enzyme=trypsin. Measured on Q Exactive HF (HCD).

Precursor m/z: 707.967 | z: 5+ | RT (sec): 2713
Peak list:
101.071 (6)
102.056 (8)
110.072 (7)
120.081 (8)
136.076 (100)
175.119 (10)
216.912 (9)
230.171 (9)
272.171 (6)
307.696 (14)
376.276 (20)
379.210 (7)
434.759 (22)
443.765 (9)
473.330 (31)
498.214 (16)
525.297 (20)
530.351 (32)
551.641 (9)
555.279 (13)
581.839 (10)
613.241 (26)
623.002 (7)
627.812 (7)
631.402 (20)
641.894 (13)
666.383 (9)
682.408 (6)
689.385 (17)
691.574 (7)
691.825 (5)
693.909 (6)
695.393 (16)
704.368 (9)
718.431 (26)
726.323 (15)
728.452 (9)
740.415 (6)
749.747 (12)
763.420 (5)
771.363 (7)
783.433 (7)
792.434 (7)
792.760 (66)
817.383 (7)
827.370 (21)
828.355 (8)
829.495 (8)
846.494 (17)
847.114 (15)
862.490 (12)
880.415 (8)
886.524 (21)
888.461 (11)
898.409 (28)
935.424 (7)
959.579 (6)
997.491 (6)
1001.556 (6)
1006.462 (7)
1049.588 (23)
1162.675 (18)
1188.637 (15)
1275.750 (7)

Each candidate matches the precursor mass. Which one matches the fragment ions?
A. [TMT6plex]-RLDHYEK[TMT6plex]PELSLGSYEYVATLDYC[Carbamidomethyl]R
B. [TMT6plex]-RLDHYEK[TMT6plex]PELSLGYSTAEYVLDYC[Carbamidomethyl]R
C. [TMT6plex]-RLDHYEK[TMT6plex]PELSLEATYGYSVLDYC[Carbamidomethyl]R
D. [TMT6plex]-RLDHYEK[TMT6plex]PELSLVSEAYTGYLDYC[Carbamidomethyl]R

Answer: A

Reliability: 99%
Identified fragments: immonium E 102.056 | immonium H 110.072 | immonium Y 136.076 | y1 175.119 | tag ion 230.171 | b3++ 307.696 | y3 498.214 | y4 613.241 | b13+++ 666.383 | b14+++ 695.393 | parent-H2O^5 704.368 | y5 726.323 | b15+++ 749.747 | b16+++ 792.760 | y6 827.370 | b17+++ 847.114 | y7 898.409 | b16++ 1188.637
Likely also present: [TMT6plex]-AVSIQTGYLIQSTGPK[TMT6plex], charge 3, m/z 707.75; its peaks: y1 376.276 | y2 473.330 | y3 530.351 | y4 631.402 | y5 718.431 | b5 728.452 | b6 829.495 | y6 846.494 | b7 886.524 | y7 959.579 | b8 1049.588 | b9 1162.675 | b10 1275.750